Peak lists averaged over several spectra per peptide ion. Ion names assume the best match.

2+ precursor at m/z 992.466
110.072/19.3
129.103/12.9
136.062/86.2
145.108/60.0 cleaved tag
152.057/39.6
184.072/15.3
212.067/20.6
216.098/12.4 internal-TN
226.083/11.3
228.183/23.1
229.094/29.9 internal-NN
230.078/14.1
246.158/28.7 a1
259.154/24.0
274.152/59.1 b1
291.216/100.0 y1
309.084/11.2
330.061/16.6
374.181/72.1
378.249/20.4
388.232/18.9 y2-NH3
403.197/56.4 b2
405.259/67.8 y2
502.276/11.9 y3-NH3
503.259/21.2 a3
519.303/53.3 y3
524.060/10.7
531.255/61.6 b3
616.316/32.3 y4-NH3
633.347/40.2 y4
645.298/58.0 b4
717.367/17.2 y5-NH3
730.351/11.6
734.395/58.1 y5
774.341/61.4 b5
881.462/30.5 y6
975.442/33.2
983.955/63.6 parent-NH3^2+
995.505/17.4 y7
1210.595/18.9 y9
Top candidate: [iTRAQ4plex]-EEQNETNNFTNNNK[iTRAQ4plex] - 0.99
Modifications: an iTRAQ 4-plex tag on the N-terminus and an iTRAQ 4-plex tag on K14 | Elemental formula: C75[13C]6H126N24[15N]2O32 | Calculated mass: 1982.9173 Da | Backbone bonds with an ion: 12 of 13

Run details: This one is from Plasmodium falciparum. MS2 fragmentation method: HCD.